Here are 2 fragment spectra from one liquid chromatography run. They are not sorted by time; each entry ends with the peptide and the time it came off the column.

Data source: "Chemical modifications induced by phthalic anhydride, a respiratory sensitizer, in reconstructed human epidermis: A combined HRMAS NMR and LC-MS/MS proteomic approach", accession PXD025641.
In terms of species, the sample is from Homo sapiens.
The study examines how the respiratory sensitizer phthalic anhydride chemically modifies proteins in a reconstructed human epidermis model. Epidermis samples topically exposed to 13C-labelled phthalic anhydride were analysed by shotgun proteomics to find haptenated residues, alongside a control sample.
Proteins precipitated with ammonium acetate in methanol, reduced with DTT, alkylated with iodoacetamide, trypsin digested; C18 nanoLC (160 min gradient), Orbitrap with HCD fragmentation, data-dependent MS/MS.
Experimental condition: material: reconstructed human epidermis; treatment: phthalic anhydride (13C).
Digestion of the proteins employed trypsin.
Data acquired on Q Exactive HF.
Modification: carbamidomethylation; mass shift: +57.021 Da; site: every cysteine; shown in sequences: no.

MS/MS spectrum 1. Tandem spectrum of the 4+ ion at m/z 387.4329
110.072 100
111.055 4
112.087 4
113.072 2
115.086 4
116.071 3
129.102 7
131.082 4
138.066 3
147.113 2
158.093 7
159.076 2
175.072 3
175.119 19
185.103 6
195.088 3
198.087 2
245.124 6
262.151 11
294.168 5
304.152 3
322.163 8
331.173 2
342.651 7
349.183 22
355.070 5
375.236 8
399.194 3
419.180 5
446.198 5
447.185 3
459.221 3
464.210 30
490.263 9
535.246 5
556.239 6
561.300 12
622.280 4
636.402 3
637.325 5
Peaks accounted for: y1 (175.12), y2 (262.15), y3 (349.18), y4 (464.21), y5 (535.25), y6 (622.28), b2 (195.09), b4 (419.18), b5 (556.24), b6^2 (342.65), b7^2 (399.19), y1-NH3 (158.09), y2-NH3 (245.12), y3-H2O (331.17), y4-H2O (446.20), y4-NH3 (447.19), internal SA-CO (131.08), internal SA (159.08), internal SS (175.07), H immonium (110.07), R-NH3 immonium (112.09)
Top hit: HGSHHQLQSADSSR
Est. probability: 99%
Eluted at 18.3 min

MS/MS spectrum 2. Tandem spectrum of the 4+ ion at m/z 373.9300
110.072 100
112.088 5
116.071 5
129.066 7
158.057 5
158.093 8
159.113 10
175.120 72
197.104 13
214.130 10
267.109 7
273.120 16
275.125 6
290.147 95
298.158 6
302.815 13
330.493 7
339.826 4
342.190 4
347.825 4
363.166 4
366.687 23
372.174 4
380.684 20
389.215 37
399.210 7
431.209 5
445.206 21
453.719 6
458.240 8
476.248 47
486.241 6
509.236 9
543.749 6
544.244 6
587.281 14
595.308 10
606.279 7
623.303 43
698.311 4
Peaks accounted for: y1 (175.12), y2 (290.15), y3 (389.22), y4 (476.25), b2 (214.13), b3 (342.19), b4 (399.21), b5 (486.24), b6 (623.30), b7^2 (380.68), b8^2 (445.21), b9^2 (509.24), b9^3 (339.83), y1-NH3 (158.09), y2-NH3 (273.12), y4-H2O (458.24), y5-NH3 (587.28), b2-NH3 (197.10), b6-NH3 (606.28), b7-NH3^2 (372.17), b10-H2O^2 (543.75), b10-NH3^2 (544.24), a6 (595.31), internal HE (267.11), internal HH (275.13), H immonium (110.07), R-NH3 immonium (112.09)
Top hit: GRQGSHHEQSVDR
Est. probability: 99%
Eluted at 10.0 min